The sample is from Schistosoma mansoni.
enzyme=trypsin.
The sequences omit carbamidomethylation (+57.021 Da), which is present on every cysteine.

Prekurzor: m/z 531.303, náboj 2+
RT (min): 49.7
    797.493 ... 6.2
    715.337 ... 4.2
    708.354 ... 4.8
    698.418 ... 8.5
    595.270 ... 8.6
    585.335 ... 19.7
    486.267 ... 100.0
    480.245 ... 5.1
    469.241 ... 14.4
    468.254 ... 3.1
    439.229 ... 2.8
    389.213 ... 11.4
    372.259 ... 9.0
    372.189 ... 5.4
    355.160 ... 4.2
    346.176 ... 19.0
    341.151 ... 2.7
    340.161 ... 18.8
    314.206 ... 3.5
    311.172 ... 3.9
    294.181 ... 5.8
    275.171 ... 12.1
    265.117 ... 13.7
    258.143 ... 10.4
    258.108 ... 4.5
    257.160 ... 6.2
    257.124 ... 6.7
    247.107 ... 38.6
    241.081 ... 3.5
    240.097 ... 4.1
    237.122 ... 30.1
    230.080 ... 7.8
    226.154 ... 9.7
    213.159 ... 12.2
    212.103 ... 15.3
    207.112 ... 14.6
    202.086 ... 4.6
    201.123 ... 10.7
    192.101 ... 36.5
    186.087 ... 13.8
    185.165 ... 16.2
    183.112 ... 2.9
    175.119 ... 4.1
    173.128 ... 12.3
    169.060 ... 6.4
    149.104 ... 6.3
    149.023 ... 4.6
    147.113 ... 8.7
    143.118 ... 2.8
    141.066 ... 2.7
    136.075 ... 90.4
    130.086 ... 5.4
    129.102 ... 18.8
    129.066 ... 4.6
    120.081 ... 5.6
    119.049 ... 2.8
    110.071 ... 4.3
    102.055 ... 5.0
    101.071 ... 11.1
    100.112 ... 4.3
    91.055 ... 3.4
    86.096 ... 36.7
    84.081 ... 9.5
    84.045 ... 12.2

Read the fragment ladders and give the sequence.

The precursor appears at m/z 531.303 with charge 2+; its neutral mass is 1060.591 Da.

y ions: C-terminus first, starting mass water plus a proton (19.018):
y1 147.113: +128.095 = K
y2 275.171: +128.058 = Q
y3 389.213: +114.042 = N
y4 486.267: +97.054 = P
y5 585.335: +99.068 = V
y6 698.418: +113.083 = L/I
y7 797.493: +99.075 = V
Final y -> MH+: 264.11 = maybe T + Y; order not shown

These steps get as far as [264.11 Da]VLVPNQK, leaving the gaps open. Read L as L or I.

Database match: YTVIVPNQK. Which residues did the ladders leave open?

264.11 Da is YT, whose residues add up to 264.111.
The whole peptide comes to 1060.592 Da, against 1060.591 measured.

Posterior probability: 0.99
Fragment assignments: 84.045 immonium Q-NH3; 84.081 immonium K-NH3; 86.096 immonium L/I; 101.071 immonium Q; 129.102 y1-H2O; 130.086 y1-NH3; 136.075 immonium Y; 147.113 y1; 173.128 int TV-CO; 183.112 int TV-H2O; 185.165 int VI-CO; 201.123 int TV; 212.103 int PN; 213.159 int VI; 237.122 a2; 247.107 b2-H2O; 257.160 y2-H2O; 258.143 y2-NH3; 265.117 b2; 275.171 y2; 311.172 int VPN; 314.206 int TVI; 340.161 int PNQ; 346.176 b3-H2O; 372.189 y3-NH3; 389.213 y3; 439.229 int VPNQ; 468.254 y4-H2O; 469.241 y4-NH3; 486.267 y4; 585.335 y5; 698.418 y6; 797.493 y7